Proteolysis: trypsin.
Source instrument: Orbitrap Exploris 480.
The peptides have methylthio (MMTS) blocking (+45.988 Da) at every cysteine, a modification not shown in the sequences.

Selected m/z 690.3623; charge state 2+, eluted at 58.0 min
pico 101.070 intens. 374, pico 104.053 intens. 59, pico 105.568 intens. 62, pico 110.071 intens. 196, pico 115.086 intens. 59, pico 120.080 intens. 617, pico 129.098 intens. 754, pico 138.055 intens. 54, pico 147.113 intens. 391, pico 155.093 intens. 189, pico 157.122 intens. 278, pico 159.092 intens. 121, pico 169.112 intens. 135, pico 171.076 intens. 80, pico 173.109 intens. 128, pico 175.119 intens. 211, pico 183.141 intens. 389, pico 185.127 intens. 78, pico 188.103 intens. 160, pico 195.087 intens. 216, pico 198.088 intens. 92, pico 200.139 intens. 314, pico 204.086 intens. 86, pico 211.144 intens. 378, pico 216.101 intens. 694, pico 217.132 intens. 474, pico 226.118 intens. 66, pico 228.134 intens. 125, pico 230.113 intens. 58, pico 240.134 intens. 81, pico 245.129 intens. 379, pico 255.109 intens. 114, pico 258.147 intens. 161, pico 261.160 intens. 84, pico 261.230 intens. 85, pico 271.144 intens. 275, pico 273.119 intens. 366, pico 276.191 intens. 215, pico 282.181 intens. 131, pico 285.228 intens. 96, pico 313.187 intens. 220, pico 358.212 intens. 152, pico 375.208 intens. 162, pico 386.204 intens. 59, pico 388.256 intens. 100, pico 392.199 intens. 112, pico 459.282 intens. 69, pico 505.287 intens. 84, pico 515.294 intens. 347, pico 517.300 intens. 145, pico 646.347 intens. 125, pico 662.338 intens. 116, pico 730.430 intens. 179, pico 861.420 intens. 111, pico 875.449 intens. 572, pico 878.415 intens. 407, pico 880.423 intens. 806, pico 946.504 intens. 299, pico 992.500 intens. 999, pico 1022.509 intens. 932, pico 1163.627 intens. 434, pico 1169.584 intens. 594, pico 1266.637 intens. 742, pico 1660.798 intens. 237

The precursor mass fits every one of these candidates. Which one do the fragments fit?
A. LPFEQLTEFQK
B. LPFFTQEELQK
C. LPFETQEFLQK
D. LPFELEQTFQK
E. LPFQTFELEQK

B; LPFFTQEELQK. Counting the matched b and y ions gives 6 for A, 11 for B, 7 for C, 6 for D and 8 for E.

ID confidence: high
Assignments: 101.070 = immonium Q, 120.080 = immonium F, 147.113 = y1, 211.144 = b2, 258.147 = y2-NH3, 358.212 = b3, 388.256 = y3, 392.199 = int. PFF, 505.287 = b4, 517.300 = y4, 646.347 = y5, 875.449 = y7, 1022.509 = y8, 1169.584 = y9, 1266.637 = y10